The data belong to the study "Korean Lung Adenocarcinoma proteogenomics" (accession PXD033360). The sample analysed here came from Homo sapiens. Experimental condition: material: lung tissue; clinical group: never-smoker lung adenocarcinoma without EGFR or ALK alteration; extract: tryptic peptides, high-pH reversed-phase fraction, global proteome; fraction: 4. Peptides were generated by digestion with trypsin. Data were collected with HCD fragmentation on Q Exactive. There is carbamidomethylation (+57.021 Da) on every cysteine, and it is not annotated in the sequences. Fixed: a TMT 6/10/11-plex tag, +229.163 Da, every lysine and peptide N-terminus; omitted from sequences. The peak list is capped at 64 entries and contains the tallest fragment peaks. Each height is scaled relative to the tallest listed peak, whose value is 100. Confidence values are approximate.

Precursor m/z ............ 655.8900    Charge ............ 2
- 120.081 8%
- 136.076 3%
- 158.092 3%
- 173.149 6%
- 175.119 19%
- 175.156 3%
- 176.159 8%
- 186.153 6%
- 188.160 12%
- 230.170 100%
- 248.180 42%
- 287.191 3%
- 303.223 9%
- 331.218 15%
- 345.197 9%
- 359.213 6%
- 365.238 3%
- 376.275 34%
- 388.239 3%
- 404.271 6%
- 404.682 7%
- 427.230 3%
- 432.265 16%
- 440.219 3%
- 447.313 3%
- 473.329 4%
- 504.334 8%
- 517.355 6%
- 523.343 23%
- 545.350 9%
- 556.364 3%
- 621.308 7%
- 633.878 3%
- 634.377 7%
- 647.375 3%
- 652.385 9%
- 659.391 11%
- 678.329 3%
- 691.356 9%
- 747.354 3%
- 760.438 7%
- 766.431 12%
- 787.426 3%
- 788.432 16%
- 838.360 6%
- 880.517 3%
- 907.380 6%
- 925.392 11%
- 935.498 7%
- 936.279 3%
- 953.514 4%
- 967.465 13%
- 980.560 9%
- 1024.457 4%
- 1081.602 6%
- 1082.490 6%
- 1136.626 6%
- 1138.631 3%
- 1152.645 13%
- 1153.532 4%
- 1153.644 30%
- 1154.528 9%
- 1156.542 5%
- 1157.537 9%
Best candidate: TTLNEFK (secure)
Modified residues: only the fixed ones
Precursor mass error: +0.5 ppm
Protein's organism: Homo sapiens
Ion assignments: immonium F = 120.081; whole tag = 230.170; a1 = 303.223; b1 = 331.218; y1 = 376.275; a2 = 404.271; b2 = 432.265; a3 = 517.355; y2 = 523.343; b3 = 545.350; y3-H2O = 634.377; parent-NH3++ = 647.375; y3 = 652.385; b4 = 659.391; a5 = 760.438; y4 = 766.431; b5 = 788.432; b6 = 935.498; y6 = 980.560